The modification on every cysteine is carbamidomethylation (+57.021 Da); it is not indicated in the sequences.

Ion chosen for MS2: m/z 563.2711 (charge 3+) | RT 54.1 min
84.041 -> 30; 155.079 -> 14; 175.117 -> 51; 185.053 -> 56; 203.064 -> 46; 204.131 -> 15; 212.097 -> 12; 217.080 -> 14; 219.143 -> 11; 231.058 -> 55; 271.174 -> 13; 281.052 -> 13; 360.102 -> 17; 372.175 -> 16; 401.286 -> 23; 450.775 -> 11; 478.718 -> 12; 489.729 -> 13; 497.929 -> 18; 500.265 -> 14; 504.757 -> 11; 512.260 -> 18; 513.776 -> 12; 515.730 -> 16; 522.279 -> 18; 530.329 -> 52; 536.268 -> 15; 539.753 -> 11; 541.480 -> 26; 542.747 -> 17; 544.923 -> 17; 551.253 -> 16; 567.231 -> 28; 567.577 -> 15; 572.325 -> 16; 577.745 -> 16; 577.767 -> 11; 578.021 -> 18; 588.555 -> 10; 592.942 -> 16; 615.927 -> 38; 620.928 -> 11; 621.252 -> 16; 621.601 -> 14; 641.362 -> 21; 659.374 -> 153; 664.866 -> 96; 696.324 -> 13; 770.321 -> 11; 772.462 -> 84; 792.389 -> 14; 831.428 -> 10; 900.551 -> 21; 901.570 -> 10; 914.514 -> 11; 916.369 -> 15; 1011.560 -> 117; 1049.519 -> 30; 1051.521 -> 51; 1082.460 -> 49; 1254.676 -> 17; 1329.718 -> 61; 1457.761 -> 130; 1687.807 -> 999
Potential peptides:
1) DDEGQQDKIEEILR (prob. 0.90)
Error: -8.6 ppm
Intensity explained: 65%
Bond coverage: 9 of 13
Source protein: Elongation factor 1-beta (ef1b, A0A1N5SYU8)
Protein's organism: Cuniculiplasma divulgatum
Peaks accounted for: y1 (175.12), y3 (401.29), y4 (530.33), y5 (659.37), y6 (772.46), y7 (900.55), y7²⁺ (450.78), y9²⁺ (572.33), y11²⁺ (664.87), y12 (1457.76), b2 (231.06), b3 (360.10), b8 (916.37), y2-NH3 (271.17), y5-H2O (641.36), y10-NH3 (1254.68), a2 (203.06), prec (1687.81), IEE internal (372.18)

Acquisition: In terms of species, the sample is from Cuniculiplasma divulgatum. Cells bead-beaten in ammonium bicarbonate with protease inhibitors; RapiGest denaturation, DTT/iodoacetamide, overnight trypsin digestion; glycophosphorylase B standard spiked; nanoACQUITY UPLC with SYNAPT G2-Si label-free quantification. Recorded for this sample: strain: S5 (JCM 30642T); material: cells; medium: modified DSMZ medium 88. For digestion, trypsin was used.